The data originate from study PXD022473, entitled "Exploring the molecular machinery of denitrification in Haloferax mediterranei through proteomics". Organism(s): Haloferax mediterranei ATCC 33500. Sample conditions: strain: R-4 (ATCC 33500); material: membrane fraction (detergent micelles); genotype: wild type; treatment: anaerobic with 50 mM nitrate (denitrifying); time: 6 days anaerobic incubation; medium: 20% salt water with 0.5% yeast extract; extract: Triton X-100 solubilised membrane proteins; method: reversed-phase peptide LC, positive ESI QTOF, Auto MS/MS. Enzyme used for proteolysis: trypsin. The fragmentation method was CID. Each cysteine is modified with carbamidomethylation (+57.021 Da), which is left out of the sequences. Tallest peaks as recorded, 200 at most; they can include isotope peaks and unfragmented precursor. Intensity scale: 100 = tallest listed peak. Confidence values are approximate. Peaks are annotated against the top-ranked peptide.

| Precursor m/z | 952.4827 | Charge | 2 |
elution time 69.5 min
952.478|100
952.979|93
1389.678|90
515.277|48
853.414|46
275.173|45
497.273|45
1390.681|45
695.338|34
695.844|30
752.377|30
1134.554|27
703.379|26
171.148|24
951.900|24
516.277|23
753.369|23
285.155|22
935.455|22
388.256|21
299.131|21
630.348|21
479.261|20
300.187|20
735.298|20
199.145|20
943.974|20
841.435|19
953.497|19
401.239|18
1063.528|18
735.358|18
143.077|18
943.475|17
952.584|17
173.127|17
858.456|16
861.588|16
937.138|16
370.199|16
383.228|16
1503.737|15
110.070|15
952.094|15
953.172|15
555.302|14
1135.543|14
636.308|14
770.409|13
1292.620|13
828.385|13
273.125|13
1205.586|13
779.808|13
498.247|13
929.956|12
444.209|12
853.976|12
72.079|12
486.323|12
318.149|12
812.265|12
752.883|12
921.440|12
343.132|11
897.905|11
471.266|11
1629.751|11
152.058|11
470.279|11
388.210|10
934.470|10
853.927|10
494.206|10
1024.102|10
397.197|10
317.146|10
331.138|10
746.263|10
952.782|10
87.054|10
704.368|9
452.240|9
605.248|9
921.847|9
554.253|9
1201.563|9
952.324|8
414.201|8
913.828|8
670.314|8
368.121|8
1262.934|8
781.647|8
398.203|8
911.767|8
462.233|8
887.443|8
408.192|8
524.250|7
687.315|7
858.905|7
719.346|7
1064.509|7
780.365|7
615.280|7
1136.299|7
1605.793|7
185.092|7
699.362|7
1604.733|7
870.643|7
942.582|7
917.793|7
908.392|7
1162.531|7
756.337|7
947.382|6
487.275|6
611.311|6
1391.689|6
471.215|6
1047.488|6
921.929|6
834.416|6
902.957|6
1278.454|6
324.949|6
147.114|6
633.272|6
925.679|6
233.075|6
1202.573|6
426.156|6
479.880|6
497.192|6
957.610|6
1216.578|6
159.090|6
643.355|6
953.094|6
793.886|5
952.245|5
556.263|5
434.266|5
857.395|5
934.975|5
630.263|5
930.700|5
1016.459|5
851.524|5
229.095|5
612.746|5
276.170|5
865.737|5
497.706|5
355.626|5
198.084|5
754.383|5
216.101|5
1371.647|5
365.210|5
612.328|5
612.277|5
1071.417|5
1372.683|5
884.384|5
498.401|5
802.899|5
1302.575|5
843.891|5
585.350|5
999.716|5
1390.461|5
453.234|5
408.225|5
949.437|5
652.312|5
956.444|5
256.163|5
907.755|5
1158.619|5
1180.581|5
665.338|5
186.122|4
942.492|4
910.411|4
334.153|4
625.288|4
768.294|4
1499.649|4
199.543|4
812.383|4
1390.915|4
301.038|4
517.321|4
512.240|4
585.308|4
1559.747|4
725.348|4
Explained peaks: 147.114 -> y1, 275.173 -> y3, 388.256 -> y4, 703.379 -> y6, 834.416 -> y7, 935.455 -> y8, 1063.528 -> y9, 1134.554 -> y10, 1205.586 -> y11, 1292.620 -> y12, 1389.678 -> y13, 695.338 -> y13(2+), 1503.737 -> y14, 752.377 -> y14(2+), 802.899 -> y15(2+), 853.414 -> y16(2+), 902.957 -> y17(2+), 199.145 -> b2, 300.187 -> b3, 401.239 -> b4, 515.277 -> b5, 612.328 -> b6, 699.362 -> b7, 770.409 -> b8, 841.435 -> b9, 1201.563 -> b12, 1371.647 -> y13-H2O, 793.886 -> y15-H2O(2+), 383.228 -> b4-H2O, 497.273 -> b5-H2O, 498.247 -> b5-NH3, 753.369 -> b8-NH3, 171.148 -> a2, 943.475 -> prec-H2O(2+), 952.478 -> prec(2+), 185.092 -> int. PS, 317.146 -> int. TTN, 414.201 -> int. TTNP, 72.079 -> immonium V, 87.054 -> immonium N, 159.090 -> immonium W, 516.277 -> b5 M+1, 695.844 -> y13(2+) M+1, 752.883 -> y14(2+) M+1, 943.974 -> prec-H2O(2+) M+1, 952.979 -> prec(2+) M+1, 1202.573 -> b12 M+1, 1390.681 -> y13 M+1, 1391.689 -> y13 M+2
Putative peptide: VVTTNPSAAQTMWEIGAK
Est. probability: 99%
Precursor error: -0.1 ppm; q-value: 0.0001; Source protein: ABC-type cobalamin/Iron(III)-siderophore transport system, substrate-binding protein (fhuB, I3R3M4); Residues: 55-72; Organism: Haloferax mediterranei; Precursor neutral mass: 1902.951 Da; Order not fixed by the main ion series: W13-E14, G16-A17